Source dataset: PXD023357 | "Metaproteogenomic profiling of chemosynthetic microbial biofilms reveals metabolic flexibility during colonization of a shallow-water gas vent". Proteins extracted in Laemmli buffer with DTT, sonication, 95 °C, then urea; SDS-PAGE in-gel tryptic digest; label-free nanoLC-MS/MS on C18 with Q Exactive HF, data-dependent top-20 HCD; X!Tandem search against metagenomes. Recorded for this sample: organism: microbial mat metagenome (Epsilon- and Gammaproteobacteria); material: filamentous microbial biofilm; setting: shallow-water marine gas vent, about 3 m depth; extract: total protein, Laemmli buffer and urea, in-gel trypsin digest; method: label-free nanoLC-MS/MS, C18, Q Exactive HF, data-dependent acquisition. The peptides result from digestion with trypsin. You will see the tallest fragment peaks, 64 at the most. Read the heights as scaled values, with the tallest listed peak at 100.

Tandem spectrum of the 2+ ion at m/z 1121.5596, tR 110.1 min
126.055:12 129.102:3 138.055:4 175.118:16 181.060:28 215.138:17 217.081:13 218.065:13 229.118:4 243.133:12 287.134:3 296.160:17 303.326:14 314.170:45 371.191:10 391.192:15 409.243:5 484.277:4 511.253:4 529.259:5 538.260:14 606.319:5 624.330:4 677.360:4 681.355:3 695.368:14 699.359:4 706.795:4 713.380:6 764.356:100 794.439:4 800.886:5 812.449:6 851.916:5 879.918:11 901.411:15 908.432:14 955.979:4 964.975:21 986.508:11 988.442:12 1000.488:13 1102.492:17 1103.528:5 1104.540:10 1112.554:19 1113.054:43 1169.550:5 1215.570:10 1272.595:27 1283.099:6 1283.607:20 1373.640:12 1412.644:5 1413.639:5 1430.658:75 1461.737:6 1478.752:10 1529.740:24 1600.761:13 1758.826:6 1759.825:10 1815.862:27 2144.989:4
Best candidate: EIAIGGTAVGTGLNSHPEFSER
Conf.: toss-up
Not ruled out: EIAIGGTAVGTGINSHPEFSER, toss-up
Assigned peaks, assuming the first: 175.12: y1 | 215.14: a2 | 217.08: internal-SE | 243.13: b2 | 287.13: y2-NH3 | 296.16: b3-H2O | 314.17: b3 | 391.19: y3 | 409.24: b4-H2O | 484.28: b5 | 538.26: y4 | 624.33: b7-H2O | 695.37: b8-H2O | 713.38: b8 | 764.36: y6 | 794.44: b9-H2O | 800.89: y15^2 | 812.45: b9 | 879.92: y17^2 | 901.41: y7 | 908.43: y18^2 | 955.98: y19-H2O^2 | 964.98: y19^2 | 988.44: y8 | 1000.49: y20^2 | 1102.49: y9 | 1112.55: precursor-H2O^2 | 1113.05: precursor-NH3^2 | 1215.57: y10 | 1272.60: y11 | 1373.64: y12 | 1412.64: y13-H2O | 1413.64: y13-NH3 | 1430.66: y13 | 1461.74: b16-NH3 | 1478.75: b16 | 1529.74: y14 | 1600.76: y15 | 1758.83: y17 | 1759.83: y17 iso1 | 1815.86: y18